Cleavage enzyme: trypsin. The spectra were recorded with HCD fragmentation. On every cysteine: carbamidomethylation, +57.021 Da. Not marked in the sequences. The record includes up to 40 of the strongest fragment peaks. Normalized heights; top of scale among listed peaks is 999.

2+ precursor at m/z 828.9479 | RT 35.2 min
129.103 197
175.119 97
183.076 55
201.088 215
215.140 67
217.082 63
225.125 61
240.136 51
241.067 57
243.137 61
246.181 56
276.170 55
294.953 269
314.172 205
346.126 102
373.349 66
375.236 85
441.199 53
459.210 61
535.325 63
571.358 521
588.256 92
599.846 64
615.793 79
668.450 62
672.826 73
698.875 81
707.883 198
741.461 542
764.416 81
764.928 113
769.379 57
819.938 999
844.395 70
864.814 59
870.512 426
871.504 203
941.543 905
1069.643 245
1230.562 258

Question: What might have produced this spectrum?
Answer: ELSEEKAEGLPVVTR (0.99)

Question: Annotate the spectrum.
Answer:
- 175.119: y1
- 183.076: int. AE-H2O
- 201.088: int. AE
- 215.140: a2
- 217.082: int. SE
- 225.125: b2-H2O
- 243.137: b2
- 276.170: y2
- 346.126: int. SEE
- 375.236: y3
- 441.199: b4-H2O
- 459.210: b4
- 535.325: y10++
- 571.358: y5
- 588.256: b5
- 599.846: y11++
- 698.875: y13-H2O++
- 707.883: y13++
- 741.461: y7
- 764.416: y14++
- 769.379: b7-H2O
- 819.938: p-H2O++
- 870.512: y8
- 941.543: y9
- 1069.643: y10